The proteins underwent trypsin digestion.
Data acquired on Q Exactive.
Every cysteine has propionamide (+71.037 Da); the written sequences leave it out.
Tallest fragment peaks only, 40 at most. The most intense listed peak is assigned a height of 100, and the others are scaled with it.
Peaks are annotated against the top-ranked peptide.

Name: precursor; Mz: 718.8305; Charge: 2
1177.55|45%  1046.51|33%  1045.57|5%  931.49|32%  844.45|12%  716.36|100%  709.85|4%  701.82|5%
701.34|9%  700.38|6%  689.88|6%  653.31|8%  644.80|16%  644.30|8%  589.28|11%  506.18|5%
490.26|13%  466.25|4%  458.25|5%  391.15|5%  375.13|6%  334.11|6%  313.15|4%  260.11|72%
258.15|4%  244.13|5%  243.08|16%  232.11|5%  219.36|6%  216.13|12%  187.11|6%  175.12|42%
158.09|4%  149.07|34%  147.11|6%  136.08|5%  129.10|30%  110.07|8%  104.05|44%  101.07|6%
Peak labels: {"y1 +R": 175.12, "y4 +SLD": 490.26, "y6 +PE": 716.36, "y7 +K": 844.45, "y8 +S": 931.49, "y8^2": 466.25, "y9 +D": 1046.51, "y10 +M": 1177.55, "y10^2": 589.28, "y11^2 +Q": 653.31, "b2 +MQ": 260.11, "b3 +M": 391.15, "y1-NH3": 158.09, "y11-H2O^2": 644.30, "y11-NH3^2": 644.80, "b2-NH3": 243.08, "a2": 232.11, "int(SK)": 216.13, "int(MDS)": 334.11, "int(QMD)": 375.13, "imm. Q": 101.07, "imm. M": 104.05}
Top candidate: MQMDSKPESLDR
Match confidence: near certain
PTMs: none; Chemical formula: C57H97N17O22S2; Matched intensity: 76%; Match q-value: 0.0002; Measured neutral mass: 1435.646 Da